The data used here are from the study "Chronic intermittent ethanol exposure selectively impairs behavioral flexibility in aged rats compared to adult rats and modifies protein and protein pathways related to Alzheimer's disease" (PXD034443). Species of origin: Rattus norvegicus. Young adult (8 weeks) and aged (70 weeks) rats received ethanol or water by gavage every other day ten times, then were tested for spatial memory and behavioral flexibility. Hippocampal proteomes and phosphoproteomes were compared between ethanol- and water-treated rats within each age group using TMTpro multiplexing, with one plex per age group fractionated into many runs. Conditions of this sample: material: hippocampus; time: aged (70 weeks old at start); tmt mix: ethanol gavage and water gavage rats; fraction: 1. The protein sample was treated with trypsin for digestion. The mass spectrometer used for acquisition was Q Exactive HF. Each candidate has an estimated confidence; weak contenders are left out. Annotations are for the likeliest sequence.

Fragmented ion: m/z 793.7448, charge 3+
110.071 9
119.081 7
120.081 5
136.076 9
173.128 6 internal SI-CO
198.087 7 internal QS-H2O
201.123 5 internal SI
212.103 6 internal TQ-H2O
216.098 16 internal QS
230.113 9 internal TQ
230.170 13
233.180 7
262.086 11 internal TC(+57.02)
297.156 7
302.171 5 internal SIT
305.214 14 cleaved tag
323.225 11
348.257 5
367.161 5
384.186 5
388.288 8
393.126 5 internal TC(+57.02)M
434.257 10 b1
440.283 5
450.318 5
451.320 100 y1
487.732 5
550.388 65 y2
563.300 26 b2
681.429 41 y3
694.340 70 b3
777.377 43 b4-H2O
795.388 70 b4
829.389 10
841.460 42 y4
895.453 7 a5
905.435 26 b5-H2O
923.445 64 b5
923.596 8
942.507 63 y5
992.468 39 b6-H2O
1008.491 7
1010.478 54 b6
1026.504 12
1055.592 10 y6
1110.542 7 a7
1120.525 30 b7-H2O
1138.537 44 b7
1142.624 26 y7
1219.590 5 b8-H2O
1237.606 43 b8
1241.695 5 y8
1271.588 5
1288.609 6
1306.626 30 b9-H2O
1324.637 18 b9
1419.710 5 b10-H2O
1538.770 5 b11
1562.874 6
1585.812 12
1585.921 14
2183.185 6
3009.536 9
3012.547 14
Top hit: (+304.21)-EEMTQSQVSITC(+57.02)MVK(+304.21) [very strong, 99%]
Mods: a TMTpro tag on the N-terminus, carbamidomethylation on C12 and a TMTpro tag on K15; Chemical formula: C87[13C]14H173N21[15N]4O33S3; Error: -0.6 ppm; Intensity explained: 83%; Bonds covered: 14 of 14; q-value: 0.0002; Precursor neutral mass: 2378.213 Da; Residues the ladder does not order: none